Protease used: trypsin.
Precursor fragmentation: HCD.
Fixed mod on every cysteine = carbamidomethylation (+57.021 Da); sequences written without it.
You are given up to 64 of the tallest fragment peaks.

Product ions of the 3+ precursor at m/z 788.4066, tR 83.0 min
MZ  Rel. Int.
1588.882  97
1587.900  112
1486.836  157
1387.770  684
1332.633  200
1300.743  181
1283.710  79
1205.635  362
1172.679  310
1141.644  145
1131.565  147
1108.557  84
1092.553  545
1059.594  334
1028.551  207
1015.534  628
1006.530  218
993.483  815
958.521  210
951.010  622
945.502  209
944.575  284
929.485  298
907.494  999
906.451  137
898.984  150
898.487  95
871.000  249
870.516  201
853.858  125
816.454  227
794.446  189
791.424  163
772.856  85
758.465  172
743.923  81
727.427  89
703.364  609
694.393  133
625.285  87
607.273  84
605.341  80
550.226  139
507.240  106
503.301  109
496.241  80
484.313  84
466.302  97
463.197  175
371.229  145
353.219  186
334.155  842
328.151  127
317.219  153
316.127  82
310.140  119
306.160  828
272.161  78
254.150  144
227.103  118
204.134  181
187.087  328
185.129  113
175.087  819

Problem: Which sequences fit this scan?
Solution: FWESPETVSQLDSVRVWLGK
ID confidence: 99%

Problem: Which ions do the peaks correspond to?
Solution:
- y2, 204.134
- internal PE, 227.103
- a2, 306.160
- internal PET-H2O, 310.140
- internal WE, 316.127
- y3, 317.219
- internal PET, 328.151
- b2, 334.155
- y6-NH3++, 371.229
- b3, 463.197
- y4, 503.301
- b4, 550.226
- y12++, 694.393
- y13++, 743.923
- y6, 758.465
- y14++, 794.446
- y16-H2O++, 898.487
- y16-NH3++, 898.984
- y16++, 907.494
- y8, 944.575
- y17++, 951.010
- y18-H2O++, 1006.530
- y18++, 1015.534
- y9, 1059.594
- y10, 1172.679
- y11-NH3, 1283.710
- y11, 1300.743
- y12, 1387.770
- y13, 1486.836
- y14, 1587.900